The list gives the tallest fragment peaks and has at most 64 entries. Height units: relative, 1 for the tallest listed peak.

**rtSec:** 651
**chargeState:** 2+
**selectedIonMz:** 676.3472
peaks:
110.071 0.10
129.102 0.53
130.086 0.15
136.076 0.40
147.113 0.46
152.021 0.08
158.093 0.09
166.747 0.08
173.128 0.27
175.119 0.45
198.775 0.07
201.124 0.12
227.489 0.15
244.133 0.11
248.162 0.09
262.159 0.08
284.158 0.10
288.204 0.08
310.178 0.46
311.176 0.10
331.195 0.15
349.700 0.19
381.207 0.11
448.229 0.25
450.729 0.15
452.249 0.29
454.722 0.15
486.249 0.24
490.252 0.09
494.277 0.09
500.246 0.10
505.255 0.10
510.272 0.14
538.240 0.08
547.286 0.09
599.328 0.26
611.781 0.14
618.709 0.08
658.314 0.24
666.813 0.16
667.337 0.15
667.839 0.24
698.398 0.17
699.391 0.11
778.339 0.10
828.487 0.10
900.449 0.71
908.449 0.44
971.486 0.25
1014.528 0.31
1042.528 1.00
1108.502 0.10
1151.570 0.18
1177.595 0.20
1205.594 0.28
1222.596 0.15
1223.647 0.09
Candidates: {"RNTQVVSDAAYK": "99%"}
Mods: none | Chemical formula: C57H94N18O20 | Intensity explained: 56% | Bonds covered: 6 of 11 | Measured neutral mass: 1350.680 Da
Assignments: 129.102 [y1-H2O] | 130.086 [y1-NH3] | 136.076 [immonium Y] | 147.113 [y1] | 310.178 [y2] | 349.700 [b6²⁺] | 381.207 [y3] | 450.729 [b8²⁺] | 452.249 [y4] | 486.249 [b9²⁺] | 599.328 [b5] | 667.337 [precursor-H2O²⁺] | 667.839 [precursor-NH3²⁺] | 698.398 [b6] | 900.449 [b8] | 971.486 [b9] | 1014.528 [a10] | 1042.528 [b10] | 1177.595 [y11-H2O] | 1205.594 [b11]

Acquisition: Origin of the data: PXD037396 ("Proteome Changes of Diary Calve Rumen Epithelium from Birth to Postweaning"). The sample derives from Bos taurus. Conditions of this sample: strain: Holstein; material: rumen epithelium. Cleaved with trypsin. Peptides were fragmented with HCD and the spectra were recorded on Q Exactive HF.